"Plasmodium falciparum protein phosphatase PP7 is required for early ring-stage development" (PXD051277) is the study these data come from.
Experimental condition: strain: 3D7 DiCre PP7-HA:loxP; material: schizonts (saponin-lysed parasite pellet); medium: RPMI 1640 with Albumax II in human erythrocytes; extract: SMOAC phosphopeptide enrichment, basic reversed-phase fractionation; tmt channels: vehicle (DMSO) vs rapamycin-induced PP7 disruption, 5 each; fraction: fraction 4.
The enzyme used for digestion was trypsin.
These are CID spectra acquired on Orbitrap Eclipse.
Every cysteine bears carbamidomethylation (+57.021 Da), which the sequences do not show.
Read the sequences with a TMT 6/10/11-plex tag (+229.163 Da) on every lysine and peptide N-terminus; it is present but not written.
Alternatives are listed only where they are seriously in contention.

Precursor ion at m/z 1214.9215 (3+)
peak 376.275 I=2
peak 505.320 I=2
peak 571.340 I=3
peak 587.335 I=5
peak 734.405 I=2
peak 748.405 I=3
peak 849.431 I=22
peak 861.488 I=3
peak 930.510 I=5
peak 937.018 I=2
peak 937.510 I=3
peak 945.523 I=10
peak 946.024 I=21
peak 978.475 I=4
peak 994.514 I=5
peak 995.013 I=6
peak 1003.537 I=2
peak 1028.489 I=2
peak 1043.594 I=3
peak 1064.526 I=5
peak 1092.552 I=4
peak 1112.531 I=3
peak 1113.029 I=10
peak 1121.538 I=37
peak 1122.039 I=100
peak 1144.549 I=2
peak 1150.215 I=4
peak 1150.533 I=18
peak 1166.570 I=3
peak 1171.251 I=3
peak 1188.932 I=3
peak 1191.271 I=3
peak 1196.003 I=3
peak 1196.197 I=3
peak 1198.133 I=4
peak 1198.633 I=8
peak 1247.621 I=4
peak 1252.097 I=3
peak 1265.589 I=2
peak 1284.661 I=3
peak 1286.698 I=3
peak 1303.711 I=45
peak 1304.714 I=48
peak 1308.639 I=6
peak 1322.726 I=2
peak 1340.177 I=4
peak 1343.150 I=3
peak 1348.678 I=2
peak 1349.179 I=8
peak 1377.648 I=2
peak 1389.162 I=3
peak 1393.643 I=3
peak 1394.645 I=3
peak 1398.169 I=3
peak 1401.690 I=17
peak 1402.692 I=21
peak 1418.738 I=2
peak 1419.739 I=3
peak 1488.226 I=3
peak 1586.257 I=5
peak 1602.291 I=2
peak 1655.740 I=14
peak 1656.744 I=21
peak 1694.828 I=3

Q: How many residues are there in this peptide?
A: Peptide length = 24 residues.

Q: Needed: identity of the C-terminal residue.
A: It is lysine (K).

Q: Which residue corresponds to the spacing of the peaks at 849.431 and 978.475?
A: The step is 129.044; glutamate (E) has residue mass 129.043 and matches it.

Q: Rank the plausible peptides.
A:
#1 NNIYDEGDNLYDNKDPYIS[Phospho]INEEK: almost certain

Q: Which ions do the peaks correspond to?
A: 376.275: y1, 505.320: y2, 571.340: b3, 587.335: int(DNK), 734.405: b4, 748.405: y4, 849.431: b5, 861.488: y5, 930.510: y6-H3PO4, 945.523: y12-H3PO4^2, 946.024: y12-H3PO4^2 isotope, 978.475: b6, 994.514: y12^2, 995.013: y12^2 isotope, 1028.489: y6, 1043.594: y7-H3PO4, 1112.531: b15-H2O^2, 1113.029: b15-NH3^2, 1121.538: b15^2, 1150.533: b8, 1198.133: y16-H3PO4^2, 1198.633: y16-H3PO4^2 isotope, 1303.711: y9-H3PO4, 1304.714: y9-H3PO4 isotope, 1348.678: y19-H3PO4^2, 1377.648: b10, 1389.162: y19-NH3^2, 1401.690: y9, 1402.692: y9 isotope, 1418.738: y10-H3PO4, 1419.739: y10-H3PO4 isotope, 1655.740: b12, 1656.744: b12 isotope